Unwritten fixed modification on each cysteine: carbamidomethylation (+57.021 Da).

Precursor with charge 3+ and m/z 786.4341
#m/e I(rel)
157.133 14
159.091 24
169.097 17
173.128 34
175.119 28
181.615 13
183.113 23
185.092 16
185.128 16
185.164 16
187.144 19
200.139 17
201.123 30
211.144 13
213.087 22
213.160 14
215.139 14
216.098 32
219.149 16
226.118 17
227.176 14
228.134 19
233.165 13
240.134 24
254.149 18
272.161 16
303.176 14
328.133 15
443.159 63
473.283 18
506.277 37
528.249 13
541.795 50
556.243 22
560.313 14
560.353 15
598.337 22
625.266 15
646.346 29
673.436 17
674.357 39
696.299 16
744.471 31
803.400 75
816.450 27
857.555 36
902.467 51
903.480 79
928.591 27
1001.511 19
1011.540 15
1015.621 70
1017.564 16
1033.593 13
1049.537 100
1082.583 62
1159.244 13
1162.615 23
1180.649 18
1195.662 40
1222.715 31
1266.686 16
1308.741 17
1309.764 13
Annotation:
  175.12 y(1)
  303.18 y(3)
  473.28 y(5)
  560.31 y(6)
  674.36 y(7)
  803.40 y(8)
  902.47 y(9)
  1049.54 y(10)
  1162.62 y(11)
  185.13 b(2)
  1011.54 b(10)
  506.28 b(10)++
  1082.58 b(11)
  541.80 b(11)++
  1195.66 b(12)
  598.34 b(12)++
  1308.74 b(13)
  157.13 a(2)
Ranking:
1. ALAQEKGLEAALIFVENSGLAGR	0.99
Modifications: none
Formula: C104H173N29O33
Precursor error: +2.3 ppm
Share of listed intensity explained: 38%
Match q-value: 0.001
Neutral mass: 2356.280 Da
Stretches of unproven order: A1-L2, A3-A10, G19-L20, A21-G22

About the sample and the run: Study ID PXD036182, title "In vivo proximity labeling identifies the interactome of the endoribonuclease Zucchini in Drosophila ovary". Taxonomy: Drosophila melanogaster. The sample: material: ovary; genotype: transgenic Zucchini-TurboID; treatment: bait: Zucchini-TurboID; extract: streptavidin-enriched biotinylated peptides. Enzyme: trypsin. Peptides were fragmented with HCD and the spectra were recorded on Orbitrap Eclipse.